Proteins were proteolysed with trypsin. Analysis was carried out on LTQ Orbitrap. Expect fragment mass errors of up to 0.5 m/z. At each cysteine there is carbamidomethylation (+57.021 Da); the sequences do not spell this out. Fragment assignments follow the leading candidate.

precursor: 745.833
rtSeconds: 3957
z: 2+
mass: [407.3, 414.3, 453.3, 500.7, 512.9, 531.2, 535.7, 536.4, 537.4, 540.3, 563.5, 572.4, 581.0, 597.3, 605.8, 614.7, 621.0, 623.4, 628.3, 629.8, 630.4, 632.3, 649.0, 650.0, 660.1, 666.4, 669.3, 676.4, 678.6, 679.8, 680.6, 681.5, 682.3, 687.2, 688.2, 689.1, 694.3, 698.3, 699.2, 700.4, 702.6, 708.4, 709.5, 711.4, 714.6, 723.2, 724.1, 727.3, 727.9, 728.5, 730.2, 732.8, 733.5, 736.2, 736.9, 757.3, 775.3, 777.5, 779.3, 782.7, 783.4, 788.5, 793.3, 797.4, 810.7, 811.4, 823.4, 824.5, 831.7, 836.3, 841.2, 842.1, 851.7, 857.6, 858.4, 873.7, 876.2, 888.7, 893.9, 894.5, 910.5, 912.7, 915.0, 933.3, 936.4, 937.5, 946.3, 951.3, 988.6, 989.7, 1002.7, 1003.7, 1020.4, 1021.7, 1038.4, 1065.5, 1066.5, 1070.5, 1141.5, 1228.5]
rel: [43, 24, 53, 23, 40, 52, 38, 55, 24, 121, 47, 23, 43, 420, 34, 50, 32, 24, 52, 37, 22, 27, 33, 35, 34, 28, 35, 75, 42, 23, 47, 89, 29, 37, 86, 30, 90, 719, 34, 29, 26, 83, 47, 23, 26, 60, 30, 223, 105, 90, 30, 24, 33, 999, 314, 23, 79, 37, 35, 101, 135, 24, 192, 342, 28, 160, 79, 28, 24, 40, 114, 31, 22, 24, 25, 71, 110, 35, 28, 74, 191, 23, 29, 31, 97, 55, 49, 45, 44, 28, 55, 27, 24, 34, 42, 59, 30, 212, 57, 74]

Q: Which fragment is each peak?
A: 453.3 = y3 | 540.3 = y4 | 597.3 = y5 | 698.3 = y6 | 797.4 = y7 | 910.5 = y8 | 1070.5 = y9 | 1141.5 = y10 | 694.3 = b6 | 793.3 = b7 | 894.5 = b8 | 676.4 = b6-H2O | 699.2 = y6 isotope

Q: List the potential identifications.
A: FDSACLVTGSYDR
P(correct): 99%
Other candidates: none

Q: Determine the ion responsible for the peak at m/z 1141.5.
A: The annotation at m/z 1141.5 is y10, which stands for the last 10 residues (ACLVTGSYDR), charge 1+.

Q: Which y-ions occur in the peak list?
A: y3, y4, y5, y6, y7, y8, y9 and y10.